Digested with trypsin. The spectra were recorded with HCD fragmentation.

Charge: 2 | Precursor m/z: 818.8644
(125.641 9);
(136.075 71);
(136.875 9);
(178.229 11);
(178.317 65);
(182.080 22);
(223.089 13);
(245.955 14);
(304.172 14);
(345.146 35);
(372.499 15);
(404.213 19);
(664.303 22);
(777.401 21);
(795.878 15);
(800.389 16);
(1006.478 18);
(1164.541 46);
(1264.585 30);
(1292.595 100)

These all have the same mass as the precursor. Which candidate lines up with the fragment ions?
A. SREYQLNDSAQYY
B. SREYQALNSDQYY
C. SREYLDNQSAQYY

Final answer: A, SREYQLNDSAQYY.

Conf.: near certain
Explained peaks:
136.075,imm Y
182.080,y1
345.146,y2
664.303,b5
777.401,b6
1006.478,b8
1164.541,b10
1292.595,b11